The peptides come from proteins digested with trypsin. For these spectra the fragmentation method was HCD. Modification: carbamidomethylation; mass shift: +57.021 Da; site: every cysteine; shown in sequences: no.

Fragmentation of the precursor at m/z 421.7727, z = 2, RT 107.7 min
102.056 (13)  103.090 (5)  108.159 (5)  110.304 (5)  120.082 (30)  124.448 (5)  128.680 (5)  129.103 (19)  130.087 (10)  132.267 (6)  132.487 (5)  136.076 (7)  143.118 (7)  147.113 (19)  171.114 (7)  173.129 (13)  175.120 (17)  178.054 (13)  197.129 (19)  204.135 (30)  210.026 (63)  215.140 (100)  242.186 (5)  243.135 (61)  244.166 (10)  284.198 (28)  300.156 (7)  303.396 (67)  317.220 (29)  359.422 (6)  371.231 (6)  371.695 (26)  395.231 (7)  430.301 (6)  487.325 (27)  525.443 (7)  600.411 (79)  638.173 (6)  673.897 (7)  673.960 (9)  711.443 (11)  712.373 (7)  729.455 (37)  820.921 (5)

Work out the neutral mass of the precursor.
The neutral mass is 841.531 Da, from (m/z − 1.00728) × 2.

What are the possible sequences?
LELGLLGK [near certain]

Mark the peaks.
* 147.113 = y1 +K
* 204.135 = y2 +G
* 317.220 = y3 +L
* 430.301 = y4 +L
* 487.325 = y5 +G
* 244.166 = y5 2+
* 600.411 = y6 +L
* 729.455 = y7 +E
* 243.135 = b2 +LE
* 129.103 = y1-H2O
* 130.087 = y1-NH3
* 711.443 = y7-H2O
* 395.231 = b4-H2O
* 215.140 = a2
* 143.118 = int LG-CO
* 171.114 = int LG
* 284.198 = int LGL
* 300.156 = int ELG
* 102.056 = immonium E